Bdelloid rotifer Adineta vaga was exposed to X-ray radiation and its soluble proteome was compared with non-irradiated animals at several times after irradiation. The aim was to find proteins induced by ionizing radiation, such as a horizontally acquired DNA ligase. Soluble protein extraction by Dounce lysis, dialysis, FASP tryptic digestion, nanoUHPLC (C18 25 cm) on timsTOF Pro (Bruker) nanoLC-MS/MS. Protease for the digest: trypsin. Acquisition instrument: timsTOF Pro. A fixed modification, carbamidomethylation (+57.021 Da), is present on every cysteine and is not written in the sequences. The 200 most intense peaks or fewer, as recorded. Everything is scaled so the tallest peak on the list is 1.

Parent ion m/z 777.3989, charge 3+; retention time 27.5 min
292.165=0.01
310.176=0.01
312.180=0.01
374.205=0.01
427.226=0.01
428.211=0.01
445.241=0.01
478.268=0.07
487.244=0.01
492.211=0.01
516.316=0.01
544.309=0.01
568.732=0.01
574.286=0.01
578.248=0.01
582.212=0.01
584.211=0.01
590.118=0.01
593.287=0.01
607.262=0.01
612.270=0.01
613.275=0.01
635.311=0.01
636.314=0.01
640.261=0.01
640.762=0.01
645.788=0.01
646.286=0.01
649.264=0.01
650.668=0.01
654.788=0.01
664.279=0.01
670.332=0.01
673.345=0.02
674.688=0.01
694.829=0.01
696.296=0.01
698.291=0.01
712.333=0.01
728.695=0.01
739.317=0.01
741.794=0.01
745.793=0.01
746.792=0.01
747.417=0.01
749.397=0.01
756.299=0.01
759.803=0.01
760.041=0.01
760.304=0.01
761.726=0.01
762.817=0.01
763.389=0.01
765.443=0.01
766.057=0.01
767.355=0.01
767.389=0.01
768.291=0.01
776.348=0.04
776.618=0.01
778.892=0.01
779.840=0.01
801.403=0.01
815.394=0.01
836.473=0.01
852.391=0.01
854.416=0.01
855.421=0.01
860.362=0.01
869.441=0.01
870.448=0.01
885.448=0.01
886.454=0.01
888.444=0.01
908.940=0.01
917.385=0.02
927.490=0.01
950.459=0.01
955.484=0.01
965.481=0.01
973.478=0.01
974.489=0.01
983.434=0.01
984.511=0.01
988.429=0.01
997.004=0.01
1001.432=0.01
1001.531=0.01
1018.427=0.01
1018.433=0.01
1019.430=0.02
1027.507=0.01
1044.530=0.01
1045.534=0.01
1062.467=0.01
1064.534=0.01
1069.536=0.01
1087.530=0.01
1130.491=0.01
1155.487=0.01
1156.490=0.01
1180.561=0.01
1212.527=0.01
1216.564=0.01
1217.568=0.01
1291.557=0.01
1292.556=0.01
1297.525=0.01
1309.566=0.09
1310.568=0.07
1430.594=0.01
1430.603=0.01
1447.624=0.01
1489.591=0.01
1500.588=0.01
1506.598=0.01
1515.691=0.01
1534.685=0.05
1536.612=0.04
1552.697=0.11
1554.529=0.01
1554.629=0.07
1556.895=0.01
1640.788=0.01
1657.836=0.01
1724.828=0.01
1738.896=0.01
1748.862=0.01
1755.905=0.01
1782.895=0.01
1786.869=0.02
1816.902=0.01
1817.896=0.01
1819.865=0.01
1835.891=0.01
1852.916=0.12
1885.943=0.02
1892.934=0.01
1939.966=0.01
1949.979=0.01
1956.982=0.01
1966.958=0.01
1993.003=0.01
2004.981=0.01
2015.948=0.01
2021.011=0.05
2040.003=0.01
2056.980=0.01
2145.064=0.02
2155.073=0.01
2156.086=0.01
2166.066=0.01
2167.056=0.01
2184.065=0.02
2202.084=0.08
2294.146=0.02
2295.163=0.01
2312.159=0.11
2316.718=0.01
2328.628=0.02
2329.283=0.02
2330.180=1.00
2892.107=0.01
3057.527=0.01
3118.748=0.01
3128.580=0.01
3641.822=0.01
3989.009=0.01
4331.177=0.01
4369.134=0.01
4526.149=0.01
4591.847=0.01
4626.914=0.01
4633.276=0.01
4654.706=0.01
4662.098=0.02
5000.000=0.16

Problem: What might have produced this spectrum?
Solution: KGSTAVEQSLIENSHRDPAYK
Match confidence: 99%

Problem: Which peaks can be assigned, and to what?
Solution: 2330.180 -> p+, 1852.916 -> b17+, 2202.084 -> y20+, 478.268 -> y4+, 2021.011 -> b19+, 2184.065 -> b20+, 1786.869 -> y15+, 1885.943 -> y16+, 2145.064 -> y19+, 1087.530 -> y9+, 2156.086 -> a20+, 869.441 -> b16++, 1956.982 -> y17+, 1993.003 -> a19+, 1657.836 -> y14+, 888.444 -> b9+, 1835.891 -> b17-NH3+, 1001.531 -> b10+, 310.176 -> y2+, 544.309 -> b6+, 1216.564 -> y10+, 886.454 -> y7+, 2166.066 -> b20-H2O+, 1217.568 -> y10+ isotope, 445.241 -> b5+, 749.397 -> y6+, 2167.056 -> b20-H2O+ isotope, 516.316 -> a6+, 2040.003 -> y18-H2O+, 1949.979 -> b18+, 955.484 -> y8-H2O+, 374.205 -> b4+, 1939.966 -> y17-NH3+, 428.211 -> b5-NH3+, 487.244 -> y8++, 292.165 -> y2-H2O+, 973.478 -> y8+

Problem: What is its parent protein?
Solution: Uncharacterized protein (IZO911_LOCUS6409, A0A813S2A6, Adineta steineri), residues 247 to 267 (not unique: other genes encoding it, 5).

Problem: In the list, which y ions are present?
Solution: y2, y4, y6, y7, y8, y9, y10, y14, y15, y16, y17, y19 and y20.

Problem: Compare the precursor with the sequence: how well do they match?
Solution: We calculate m/z 777.3960, so the error is +3.7 ppm.